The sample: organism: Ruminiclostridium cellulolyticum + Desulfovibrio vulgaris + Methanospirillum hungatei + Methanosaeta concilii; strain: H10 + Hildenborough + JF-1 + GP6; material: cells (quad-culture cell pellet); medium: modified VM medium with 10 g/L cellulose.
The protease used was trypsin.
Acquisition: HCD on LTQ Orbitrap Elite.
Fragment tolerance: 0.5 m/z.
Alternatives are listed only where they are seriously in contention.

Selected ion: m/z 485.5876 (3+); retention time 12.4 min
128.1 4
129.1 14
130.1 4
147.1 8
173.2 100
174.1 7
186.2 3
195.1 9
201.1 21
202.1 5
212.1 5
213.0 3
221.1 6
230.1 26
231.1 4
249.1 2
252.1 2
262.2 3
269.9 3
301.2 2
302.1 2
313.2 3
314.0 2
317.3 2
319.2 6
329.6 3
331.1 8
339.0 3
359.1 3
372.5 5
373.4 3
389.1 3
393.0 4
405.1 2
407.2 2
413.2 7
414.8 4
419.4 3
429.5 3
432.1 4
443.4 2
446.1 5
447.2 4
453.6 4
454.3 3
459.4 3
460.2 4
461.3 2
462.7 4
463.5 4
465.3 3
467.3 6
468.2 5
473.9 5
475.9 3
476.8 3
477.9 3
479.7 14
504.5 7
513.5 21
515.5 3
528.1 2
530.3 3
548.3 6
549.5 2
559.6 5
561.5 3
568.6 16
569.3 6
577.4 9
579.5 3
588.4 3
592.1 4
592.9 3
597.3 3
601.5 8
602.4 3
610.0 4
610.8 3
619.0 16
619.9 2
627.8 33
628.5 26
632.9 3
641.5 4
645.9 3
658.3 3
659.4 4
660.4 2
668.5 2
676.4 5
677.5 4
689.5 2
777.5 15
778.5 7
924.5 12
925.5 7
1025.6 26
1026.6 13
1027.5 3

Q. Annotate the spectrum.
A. y1 147.1; y2 262.2; y3 319.2; y5 548.3; y6 676.4; y7 777.5; y8 924.5; y9 1025.6; y9++ 513.5; y10++ 577.4; y11++ 627.8; b2 201.1; y1-H2O 129.1; y3-H2O 301.2; y5-H2O 530.3; y11-H2O++ 619.0; a2 173.2; precursor-H2O+++ 479.7; y5 M+1 549.5; y7 M+1 778.5; y8 M+1 925.5; y9 M+1 1026.6

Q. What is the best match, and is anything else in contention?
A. {"TVTQTFTQTKGDK": "99%"}